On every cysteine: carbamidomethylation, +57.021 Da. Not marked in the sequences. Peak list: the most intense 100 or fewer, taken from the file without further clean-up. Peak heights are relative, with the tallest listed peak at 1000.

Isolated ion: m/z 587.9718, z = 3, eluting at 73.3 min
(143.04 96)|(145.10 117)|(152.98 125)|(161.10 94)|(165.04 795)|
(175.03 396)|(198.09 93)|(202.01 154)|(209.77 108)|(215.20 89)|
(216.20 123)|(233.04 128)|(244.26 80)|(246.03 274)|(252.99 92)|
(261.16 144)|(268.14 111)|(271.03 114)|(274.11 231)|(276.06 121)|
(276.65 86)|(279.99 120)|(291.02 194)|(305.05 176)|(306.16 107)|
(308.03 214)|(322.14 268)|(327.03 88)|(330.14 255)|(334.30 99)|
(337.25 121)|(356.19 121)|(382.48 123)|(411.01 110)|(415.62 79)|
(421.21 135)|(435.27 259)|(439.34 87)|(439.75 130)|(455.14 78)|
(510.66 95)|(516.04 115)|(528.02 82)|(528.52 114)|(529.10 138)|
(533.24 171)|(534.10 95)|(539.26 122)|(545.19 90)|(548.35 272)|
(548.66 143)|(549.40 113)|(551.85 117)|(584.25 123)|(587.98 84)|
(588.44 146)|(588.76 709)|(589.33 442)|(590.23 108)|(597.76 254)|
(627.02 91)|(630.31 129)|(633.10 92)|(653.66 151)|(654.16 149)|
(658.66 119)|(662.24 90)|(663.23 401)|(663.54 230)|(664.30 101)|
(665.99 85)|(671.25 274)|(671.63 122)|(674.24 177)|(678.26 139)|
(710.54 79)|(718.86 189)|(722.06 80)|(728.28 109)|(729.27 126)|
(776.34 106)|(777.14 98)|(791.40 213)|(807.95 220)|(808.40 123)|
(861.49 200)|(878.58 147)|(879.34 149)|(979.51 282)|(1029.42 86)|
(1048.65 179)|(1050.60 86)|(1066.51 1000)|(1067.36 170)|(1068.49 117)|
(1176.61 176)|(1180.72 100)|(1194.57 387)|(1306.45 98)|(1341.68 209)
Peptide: FCLFQSTSKDLLFR, secure, 99%
Theoretical neutral mass: 1760.8920 Da; Mass error: +0.9 ppm; Bonds covered: 13 of 13; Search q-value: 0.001; Observed mass: 1760.894 Da; Specificity: one end was not made by the enzyme
Peak annotations:
* 175.03 = y1
* 322.14 = y2
* 435.27 = y3
* 548.35 = y4
* 663.23 = y5
* 791.40 = y6
* 439.75 = y7++
* 979.51 = y8
* 1066.51 = y9
* 1194.57 = y10
* 597.76 = y10++
* 1341.68 = y11
* 671.25 = y11++
* 807.95 = y13++
* 308.03 = b2
* 421.21 = b3
* 678.26 = b5-H2O
* 1067.36 = y9 isotope

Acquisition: enzyme=trypsin. Fragmented by HCD. The fragment scans are low resolution (about ±0.5 m/z).